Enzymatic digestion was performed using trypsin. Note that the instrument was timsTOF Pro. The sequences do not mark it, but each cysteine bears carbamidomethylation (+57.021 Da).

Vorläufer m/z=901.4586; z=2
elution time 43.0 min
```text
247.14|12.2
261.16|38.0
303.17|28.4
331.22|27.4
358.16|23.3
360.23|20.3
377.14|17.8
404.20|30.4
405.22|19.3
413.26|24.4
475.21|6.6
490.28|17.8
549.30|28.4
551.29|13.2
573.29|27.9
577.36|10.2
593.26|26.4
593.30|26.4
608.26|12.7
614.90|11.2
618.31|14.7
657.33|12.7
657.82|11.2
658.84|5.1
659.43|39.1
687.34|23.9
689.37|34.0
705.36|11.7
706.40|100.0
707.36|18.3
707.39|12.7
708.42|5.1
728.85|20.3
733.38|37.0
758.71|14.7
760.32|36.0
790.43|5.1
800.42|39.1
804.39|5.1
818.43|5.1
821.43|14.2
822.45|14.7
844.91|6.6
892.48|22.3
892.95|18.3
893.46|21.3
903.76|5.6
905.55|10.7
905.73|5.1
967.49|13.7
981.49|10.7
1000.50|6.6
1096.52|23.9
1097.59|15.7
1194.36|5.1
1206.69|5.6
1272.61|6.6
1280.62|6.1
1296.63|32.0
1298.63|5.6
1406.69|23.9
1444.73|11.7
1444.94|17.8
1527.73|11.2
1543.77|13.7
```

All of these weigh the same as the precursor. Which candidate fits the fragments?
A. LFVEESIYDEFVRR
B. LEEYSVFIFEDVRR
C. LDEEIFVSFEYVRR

Choose A, LFVEESIYDEFVRR.

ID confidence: 0.99
Assignments: internal-FV = 247.14 | b2 = 261.16 | y2 = 331.22 | internal-VEE = 358.16 | b3 = 360.23 | y3-17 = 413.26 | y8^2 = 549.30 | y4 = 577.36 | b5 = 618.31 | y10^2 = 657.33 | b6-18 = 687.34 | y5-17 = 689.37 | b6 = 705.36 | y5 = 706.40 | b7-18 = 800.42 | y6-17 = 804.39 | b7 = 818.43 | y6 = 821.43 | y13^2 = 844.91 | prec-17^2 = 892.95 | b8 = 981.49 | b9 = 1096.52 | y8 = 1097.59 | y10-17 = 1296.63